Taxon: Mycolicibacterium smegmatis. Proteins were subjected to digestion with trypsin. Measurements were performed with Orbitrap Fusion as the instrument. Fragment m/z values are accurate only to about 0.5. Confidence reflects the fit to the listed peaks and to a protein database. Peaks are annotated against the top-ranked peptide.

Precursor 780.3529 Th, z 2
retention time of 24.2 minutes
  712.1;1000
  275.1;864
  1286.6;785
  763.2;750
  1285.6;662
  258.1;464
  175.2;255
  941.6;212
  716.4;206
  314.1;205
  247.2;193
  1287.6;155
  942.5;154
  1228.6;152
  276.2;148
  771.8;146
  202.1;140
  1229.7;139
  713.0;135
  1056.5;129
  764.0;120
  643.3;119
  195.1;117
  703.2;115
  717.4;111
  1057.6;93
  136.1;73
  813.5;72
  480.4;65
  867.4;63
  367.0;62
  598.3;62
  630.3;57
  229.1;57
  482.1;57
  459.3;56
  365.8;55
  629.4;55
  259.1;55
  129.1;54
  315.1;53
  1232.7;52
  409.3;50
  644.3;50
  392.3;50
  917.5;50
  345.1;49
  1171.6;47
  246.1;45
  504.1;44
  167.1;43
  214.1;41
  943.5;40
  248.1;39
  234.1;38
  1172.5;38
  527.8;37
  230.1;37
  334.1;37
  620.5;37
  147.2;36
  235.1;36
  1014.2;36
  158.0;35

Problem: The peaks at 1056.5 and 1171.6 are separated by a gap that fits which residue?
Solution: The distance between the peaks is 115.1, which fits the residue mass of aspartate (D), 115.0.

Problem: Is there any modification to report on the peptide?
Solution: No, none.

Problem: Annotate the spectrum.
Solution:
- 136.1: imm Y
- 175.2: y1
- 229.1: y2-NH3
- 246.1: y2
- 247.2: a2
- 275.1: b2
- 314.1: b3-H2O
- 392.3: y3-NH3
- 409.3: y3
- 504.1: b5
- 643.3: y5
- 644.3: y5 M+1
- 712.1: y13++
- 813.5: y7
- 917.5: b9
- 941.6: y8
- 942.5: y8 M+1
- 1056.5: y9
- 1057.6: y9 M+1
- 1171.6: y10
- 1172.5: y10 M+1
- 1228.6: y11
- 1229.7: y11 M+1
- 1285.6: y12
- 1286.6: a12

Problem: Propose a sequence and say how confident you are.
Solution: HHGGDDQAVYAYAR [99%]

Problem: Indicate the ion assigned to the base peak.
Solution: The peak at m/z 712.1 belongs to y13++, i.e. the last 13 residues (HGGDDQAVYAYAR), charge 2+.